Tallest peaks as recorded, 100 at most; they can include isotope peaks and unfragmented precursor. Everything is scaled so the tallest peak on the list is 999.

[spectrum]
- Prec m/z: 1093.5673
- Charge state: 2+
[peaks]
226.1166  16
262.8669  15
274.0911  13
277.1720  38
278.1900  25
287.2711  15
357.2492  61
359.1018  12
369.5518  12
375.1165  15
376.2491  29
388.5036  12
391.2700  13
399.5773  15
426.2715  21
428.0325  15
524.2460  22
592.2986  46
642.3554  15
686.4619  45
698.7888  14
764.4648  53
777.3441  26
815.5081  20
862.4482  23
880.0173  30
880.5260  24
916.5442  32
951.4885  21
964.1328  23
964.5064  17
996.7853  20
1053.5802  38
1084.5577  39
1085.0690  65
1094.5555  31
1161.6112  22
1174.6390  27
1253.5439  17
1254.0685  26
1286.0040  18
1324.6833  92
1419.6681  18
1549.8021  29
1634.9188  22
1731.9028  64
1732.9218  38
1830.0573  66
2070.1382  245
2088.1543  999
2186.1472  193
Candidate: EEAPASPLRPLYPQIS[+79.9663]PLK [very likely]
Chemical formula: C97H157N24O31P
Precursor mass error: +0.7 ppm
Matched intensity: 23%
From protein: Forkhead box protein K1 (FOXK1, P85037)
Position in protein: 208-226
Species: Homo sapiens
Precursor neutral mass: 2185.120 Da
Interpreted peaks: 357.2492 [y_3]; 524.2460 [y_4]; 862.4482 [y_7]; 964.5064 [y_17²⁺]; 951.4885 [b_9]; 1161.6112 [b_11]; 1324.6833 [b_12]; 1549.8021 [b_14]; 426.2715 [y_4-H3PO4]; 764.4648 [y_7-H3PO4]; 880.0173 [y_16-H3PO4²⁺]; 1830.0573 [y_17-H3PO4]; 1731.9028 [b_16-H3PO4]; 1084.5577 [parent-H2O²⁺]; 1085.0690 [parent-NH3²⁺]; 880.5260 [y_16-H3PO4²⁺+i]

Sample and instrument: Sample source (organism): Homo sapiens. Digestion: trypsin. Mass spectrometer: Q Exactive HF-X. Note that fragments of known charge are reported as if singly charged.